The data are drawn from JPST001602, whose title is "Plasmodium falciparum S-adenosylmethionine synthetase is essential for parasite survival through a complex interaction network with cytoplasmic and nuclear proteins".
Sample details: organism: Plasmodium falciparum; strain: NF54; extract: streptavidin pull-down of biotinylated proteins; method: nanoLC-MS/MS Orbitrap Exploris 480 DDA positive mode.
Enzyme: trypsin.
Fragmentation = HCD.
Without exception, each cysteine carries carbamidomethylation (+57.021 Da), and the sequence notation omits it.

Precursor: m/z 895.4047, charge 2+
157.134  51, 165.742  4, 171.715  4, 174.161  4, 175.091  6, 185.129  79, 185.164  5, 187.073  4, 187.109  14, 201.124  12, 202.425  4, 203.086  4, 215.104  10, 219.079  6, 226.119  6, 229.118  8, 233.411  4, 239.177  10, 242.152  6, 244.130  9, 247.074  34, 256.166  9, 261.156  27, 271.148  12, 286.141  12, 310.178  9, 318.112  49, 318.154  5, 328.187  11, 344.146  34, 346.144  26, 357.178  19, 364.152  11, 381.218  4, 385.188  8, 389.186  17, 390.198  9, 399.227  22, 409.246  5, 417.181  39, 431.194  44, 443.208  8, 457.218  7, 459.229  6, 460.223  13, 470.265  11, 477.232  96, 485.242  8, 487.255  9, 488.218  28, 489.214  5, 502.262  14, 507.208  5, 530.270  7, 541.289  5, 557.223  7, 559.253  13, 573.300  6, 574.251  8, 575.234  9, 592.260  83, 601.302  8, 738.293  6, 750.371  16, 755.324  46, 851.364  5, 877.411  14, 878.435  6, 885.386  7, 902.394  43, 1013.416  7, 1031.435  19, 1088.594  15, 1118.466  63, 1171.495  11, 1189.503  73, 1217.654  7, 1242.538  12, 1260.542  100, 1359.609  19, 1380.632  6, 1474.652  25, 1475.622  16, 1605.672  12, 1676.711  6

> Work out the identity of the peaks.
y2 +NK (261.156); y3 +E (390.198); y4 +S (477.232); y5 +N[Deamidated] (592.260); y6 +Y (755.324); y7 +F (902.394); y8 +E (1031.435); y9 +S (1118.466); y10 +A (1189.503); y11 +A (1260.542); y12 +V (1359.609); y14 +MD (1605.672); y15 +A (1676.711); b2 +IA (185.129); b4 +MD (431.194); b5 +V (530.270); b6 +A (601.302); y2-NH3 (244.130); y5-H2O (574.251); y5-NH3 (575.234); y6-NH3 (738.293); y8-H2O (1013.416); y10-H2O (1171.495); y11-H2O (1242.538); a2 (157.134); int(AM-CO) (175.091); int(DV-CO) (187.109); int(AM) (203.086); int(DV) (215.104); int(MD-CO) (219.079); int(VAA) (242.152); int(MD) (247.074); int(DVA) (286.141); int(AMD) (318.112); int(MDV) (346.144); int(DVAA) (357.178); int(SEF) (364.152); int(AMDV) (417.181)

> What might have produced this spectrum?
IAMDVAASEFYN[Deamidated]SENK
Reliability: 0.99
Other possibilities: none in contention